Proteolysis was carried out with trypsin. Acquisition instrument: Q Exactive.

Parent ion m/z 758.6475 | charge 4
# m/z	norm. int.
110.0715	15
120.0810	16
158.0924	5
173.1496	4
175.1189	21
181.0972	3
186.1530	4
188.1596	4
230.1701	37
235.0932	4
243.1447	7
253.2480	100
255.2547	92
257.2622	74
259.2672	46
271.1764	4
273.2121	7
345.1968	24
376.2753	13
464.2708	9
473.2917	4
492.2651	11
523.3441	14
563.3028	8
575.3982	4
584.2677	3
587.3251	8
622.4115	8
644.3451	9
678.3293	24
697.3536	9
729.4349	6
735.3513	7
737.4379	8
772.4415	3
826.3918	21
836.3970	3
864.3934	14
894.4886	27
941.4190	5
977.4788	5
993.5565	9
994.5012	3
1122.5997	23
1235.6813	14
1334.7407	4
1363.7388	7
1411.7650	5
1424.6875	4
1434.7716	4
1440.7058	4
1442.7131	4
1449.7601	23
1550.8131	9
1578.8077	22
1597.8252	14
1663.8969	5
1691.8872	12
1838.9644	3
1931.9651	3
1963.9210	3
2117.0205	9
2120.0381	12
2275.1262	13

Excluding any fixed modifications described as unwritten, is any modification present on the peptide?
Yes, namely a TMT 6/10/11-plex tag on the N-terminus, oxidation on M17 and a TMT 6/10/11-plex tag on K23.

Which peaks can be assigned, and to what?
{"376.2753": "y1 +K[+229.1629]", "523.3441": "y2 +F", "622.4115": "y3 +V", "737.4379": "y4 +D", "587.3251": "b3 +[+229.1629]-ELD", "644.3451": "b4 +G", "894.4886": "b6 +IH", "993.5565": "b7 +V", "1122.5997": "b8 +E", "1235.6813": "b9 +L", "1363.7388": "b10 +Q", "1434.7716": "b11 +A", "110.0715": "imm. H", "120.0810": "imm. F", "230.1701": "tag ion"}

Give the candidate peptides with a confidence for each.
[+229.1629]-ELDGIHVELQATDPTEM[+15.9949]GLDVFK[+229.1629] [99%]

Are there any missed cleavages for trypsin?
The peptide contains none.

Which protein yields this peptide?
Actin-depolymerizing factor 2 (KIW84_014675, A0A9D5BNR1, Pisum sativum), residues 120 to 142.

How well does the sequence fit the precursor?
We calculate m/z 758.6479, so the error is -0.5 ppm.

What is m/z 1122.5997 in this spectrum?
m/z 1122.5997 represents b8, namely the first 8 residues (ELDGIHVE), charge 1+.